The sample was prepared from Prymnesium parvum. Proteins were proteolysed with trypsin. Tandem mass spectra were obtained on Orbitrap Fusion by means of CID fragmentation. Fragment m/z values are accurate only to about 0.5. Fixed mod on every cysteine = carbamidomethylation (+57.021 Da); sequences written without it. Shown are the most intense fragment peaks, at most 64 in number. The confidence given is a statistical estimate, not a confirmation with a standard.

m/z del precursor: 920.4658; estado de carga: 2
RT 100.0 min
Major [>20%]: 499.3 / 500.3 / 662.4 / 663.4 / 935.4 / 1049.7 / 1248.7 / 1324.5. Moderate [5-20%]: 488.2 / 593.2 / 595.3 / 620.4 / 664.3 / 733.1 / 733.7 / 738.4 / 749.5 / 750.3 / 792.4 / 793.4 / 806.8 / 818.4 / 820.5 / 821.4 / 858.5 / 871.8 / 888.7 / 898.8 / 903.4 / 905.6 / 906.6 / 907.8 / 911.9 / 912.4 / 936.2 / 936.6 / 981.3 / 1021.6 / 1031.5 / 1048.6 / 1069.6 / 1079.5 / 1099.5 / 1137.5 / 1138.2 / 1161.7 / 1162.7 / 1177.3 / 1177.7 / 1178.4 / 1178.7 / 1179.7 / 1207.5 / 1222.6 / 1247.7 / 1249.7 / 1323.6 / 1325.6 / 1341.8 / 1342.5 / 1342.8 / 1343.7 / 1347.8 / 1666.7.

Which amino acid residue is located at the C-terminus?
R, arginine.

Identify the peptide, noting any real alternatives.
FFAQVAQLDASYPGGLR (confidence 99%)

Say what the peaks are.
499.3 is y5+; 662.4 is y6+ +Y; 749.5 is y7+ +S; 820.5 is y8+ +A; 935.4 is y9+ +D; 1048.6 is y10+ +L; 1247.7 is y12+ +AQ; 593.2 is b5+; 792.4 is b7+ +AQ; 905.6 is b8+ +L; 1341.8 is b12+; 1161.7 is b11-NH3+; 1323.6 is b12-H2O+; 500.3 is y5+ isotope; 750.3 is y7+ isotope